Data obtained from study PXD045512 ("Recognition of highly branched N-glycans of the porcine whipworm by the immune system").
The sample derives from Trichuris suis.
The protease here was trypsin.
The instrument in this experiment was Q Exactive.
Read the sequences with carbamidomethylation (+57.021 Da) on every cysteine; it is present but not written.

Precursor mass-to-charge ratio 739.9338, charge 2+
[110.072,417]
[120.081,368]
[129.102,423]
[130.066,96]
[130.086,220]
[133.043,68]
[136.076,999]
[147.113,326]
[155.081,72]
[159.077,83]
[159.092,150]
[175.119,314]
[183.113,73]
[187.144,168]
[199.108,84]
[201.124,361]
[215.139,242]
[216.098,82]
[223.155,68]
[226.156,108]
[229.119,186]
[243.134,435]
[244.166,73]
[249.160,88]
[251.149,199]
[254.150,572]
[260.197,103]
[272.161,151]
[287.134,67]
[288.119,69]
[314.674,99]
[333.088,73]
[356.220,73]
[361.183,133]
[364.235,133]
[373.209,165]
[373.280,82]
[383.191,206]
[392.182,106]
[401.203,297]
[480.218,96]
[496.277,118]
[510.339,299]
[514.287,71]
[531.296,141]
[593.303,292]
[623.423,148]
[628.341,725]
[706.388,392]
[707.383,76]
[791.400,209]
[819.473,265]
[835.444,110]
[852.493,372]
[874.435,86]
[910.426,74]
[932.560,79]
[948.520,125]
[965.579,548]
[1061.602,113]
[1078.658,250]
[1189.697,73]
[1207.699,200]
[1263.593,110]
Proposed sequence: GTIEILNDIHLIK
Confidence: 99%
Modified residues: none
Calculated mass: 1477.8504 Da
Cleavages seen: 10 of 12
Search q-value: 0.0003
Organism: Trichuris suis
Measured neutral mass: 1477.853 Da
Fragment matches: 254.150 -> b3-H2O, 965.579 -> y8, 129.102 -> y1-H2O, 110.072 -> Imm-H, 852.493 -> y7, 147.113 -> y1, 510.339 -> y4, 401.203 -> b4, 1078.658 -> y9, 130.086 -> y1-NH3, 383.191 -> b4-H2O, 1207.699 -> y10, 373.209 -> a4, 272.161 -> b3, 623.423 -> y5, 364.235 -> int. IHL, 496.277 -> b5-H2O, 260.197 -> y2, 480.218 -> int. NDIH, 159.077 -> b2, 373.280 -> y3, 356.220 -> int. IEI, 244.166 -> a3, 1189.697 -> y10-H2O, 514.287 -> b5
Probable second peptide in the scan: DLYANTVLSGGSTM(ox)YPGIADR [z=3] - 175.119 -> y1, 229.119 -> b2, 361.183 -> y3, 392.182 -> b3, 628.341 -> y6, 791.400 -> y7